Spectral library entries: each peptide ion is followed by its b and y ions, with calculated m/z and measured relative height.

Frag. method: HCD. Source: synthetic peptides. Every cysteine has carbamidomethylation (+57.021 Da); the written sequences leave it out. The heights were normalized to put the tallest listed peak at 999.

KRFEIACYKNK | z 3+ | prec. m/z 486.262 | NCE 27
147.1128:349 y1 | 261.1557:349 y2 | 276.6606:70 y4++ | 281.1608:116 b4++ | 285.2033:46 b2 | 337.7029:349 b5++ | 356.6760:302 y5++ | 373.2214:395 b6++ | 389.2507:209 y3 | 392.1945:441 y6++
448.7366:163 y7++ | 453.2367:163 b7++ | 534.7684:93 b8++ | 552.3140:674 y4 | 561.3143:534 b4 | 586.7921:70 y9++ | 598.8159:349 b9++ | 655.8373:418 b10++ | 664.8427:906 y10++ | 674.3984:279 b5
712.3447:999 y5 | 745.4355:372 b6 | 783.3818:651 y6 | 896.4658:70 y7 | 1068.5295:139 b8

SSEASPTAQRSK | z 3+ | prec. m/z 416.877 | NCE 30
147.1128:140 y1 | 175.0713:240 b2 | 234.1448:20 y2 | 295.1745:20 y5++ | 304.1139:20 b3 | 345.6983:60 y6++ | 375.1510:30 b4 | 390.2459:30 y3 | 394.2247:999 y7++ | 437.7407:440 y8++
473.2592:230 y9++ | 518.3045:140 y4 | 537.7805:170 y10++ | 581.2966:120 y11++ | 589.3416:330 y5 | 690.3893:270 y6 | 787.4421:529 y7 | 874.4741:140 y8 | 945.5112:30 y9

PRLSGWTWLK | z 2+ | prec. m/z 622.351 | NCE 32
147.1128:999 y1 | 254.1611:150 b2 | 260.1969:659 y2 | 349.1927:30 b6++ | 399.7165:90 b7++ | 446.2762:230 y3 | 492.7561:260 b8++ | 547.3239:140 y4 | 549.2982:40 b9++ | 697.3780:260 b6
790.4246:30 y6 | 798.4257:859 b7 | 877.4567:40 y7 | 984.5050:999 b8 | 990.5407:110 y8 | 1097.5891:559 b9